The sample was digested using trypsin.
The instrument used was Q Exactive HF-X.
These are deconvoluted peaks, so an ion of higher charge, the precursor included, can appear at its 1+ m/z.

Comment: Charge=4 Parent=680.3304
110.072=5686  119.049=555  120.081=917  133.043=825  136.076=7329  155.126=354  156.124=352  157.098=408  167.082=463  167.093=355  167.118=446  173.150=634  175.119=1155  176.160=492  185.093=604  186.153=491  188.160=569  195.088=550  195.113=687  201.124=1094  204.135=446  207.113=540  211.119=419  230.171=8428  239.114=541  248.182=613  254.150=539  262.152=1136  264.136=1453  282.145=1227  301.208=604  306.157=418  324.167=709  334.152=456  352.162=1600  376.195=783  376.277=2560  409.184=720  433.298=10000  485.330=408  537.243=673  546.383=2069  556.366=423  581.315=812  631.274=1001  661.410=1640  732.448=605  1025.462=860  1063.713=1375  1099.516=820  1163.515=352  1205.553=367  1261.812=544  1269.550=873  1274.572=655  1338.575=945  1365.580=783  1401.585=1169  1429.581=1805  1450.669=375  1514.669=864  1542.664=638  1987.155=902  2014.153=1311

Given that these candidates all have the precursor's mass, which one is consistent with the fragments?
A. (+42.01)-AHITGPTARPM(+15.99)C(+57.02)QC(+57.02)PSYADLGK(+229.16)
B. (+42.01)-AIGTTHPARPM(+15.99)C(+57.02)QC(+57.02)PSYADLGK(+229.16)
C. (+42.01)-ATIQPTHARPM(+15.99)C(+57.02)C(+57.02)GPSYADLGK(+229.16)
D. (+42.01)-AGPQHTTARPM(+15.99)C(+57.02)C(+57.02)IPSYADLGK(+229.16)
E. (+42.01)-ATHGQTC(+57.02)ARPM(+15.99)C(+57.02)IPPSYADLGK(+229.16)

Pick E, (+42.01)-ATHGQTC(+57.02)ARPM(+15.99)C(+57.02)IPPSYADLGK(+229.16).

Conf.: 99%
Peak assignments: 376.277 = y1 | 433.298 = y2 | 546.383 = y3 | 661.410 = y4 | 732.448 = y5 | 352.162 = b3 | 409.184 = b4 | 537.243 = b5 | 1025.462 = b9 | 1269.550 = b11 | 1429.581 = b12 | 1542.664 = b13 | 334.152 = b3-H2O | 1205.553 = b11-CH4SO | 1365.580 = b12-CH4SO | 1163.515 = b21-NH3^2 | 324.167 = a3 | 1401.585 = a12 | 1514.669 = a13 | 157.098 = int(PS-CO) | 167.082 = int(PS-H2O) | 167.093 = int(HG-CO) | 167.118 = int(PP-CO) | 185.093 = int(PS) | 195.088 = int(HG) | 195.113 = int(PP) | 211.119 = int(TH-CO) | 239.114 = int(TH) | 264.136 = int(PPS-H2O) | 282.145 = int(PPS) | 631.274 = int(PPSYAD) | 110.072 = H immonium | 133.043 = C(cam) immonium | 136.076 = Y immonium | 230.171 = whole tag